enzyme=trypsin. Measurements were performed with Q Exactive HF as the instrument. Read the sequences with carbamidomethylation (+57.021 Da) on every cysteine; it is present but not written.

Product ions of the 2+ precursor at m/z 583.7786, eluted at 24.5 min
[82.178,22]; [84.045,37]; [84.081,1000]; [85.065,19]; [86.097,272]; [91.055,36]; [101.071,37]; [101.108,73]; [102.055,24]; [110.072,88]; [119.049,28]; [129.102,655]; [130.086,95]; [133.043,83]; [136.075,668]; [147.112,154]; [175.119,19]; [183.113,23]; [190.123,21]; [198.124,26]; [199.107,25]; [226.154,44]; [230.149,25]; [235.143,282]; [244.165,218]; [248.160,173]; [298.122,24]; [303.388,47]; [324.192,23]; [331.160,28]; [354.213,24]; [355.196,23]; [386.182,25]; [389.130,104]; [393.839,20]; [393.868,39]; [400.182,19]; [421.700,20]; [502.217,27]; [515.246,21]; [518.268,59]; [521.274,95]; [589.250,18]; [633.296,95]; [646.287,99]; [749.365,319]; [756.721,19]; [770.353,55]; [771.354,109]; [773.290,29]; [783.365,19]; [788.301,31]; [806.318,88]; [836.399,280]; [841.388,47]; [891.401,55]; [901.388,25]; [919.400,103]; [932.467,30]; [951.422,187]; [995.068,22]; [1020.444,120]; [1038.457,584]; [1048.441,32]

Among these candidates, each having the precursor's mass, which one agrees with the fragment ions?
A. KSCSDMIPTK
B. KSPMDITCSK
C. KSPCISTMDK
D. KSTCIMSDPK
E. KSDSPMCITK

E = KSDSPMCITK. Matches among the b and y ions: 6 for A, 4 for B, 4 for C, 5 for D and 13 for E.

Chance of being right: 0.99
Peak assignments: y(1) +K at 147.112; y(2) +T at 248.160; y(4) +CI at 521.274; y(6) +PM at 749.365; y(7) +S at 836.399; y(8) +D at 951.422; y(9) +S at 1038.457; b(3) +KSD at 331.160; b(5) +SP at 515.246; b(6) +M at 646.287; b(7) +C at 806.318; b(8) +I at 919.400; b(9) +T at 1020.444; y(1)-H2O at 129.102; y(1)-NH3 at 130.086; y(2)-H2O at 230.149; b(2)-H2O at 198.124; b(2)-NH3 at 199.107; b(4)-H2O at 400.182; b(7)-H2O at 788.301; b(8)-H2O at 901.388; b(9)-NH3 2+ at 502.217; a(1) at 101.108; a(8) at 891.401; int(PMC) at 389.130; K-NH3 immonium at 84.081; L/I immonium at 86.097; C(cam) immonium at 133.043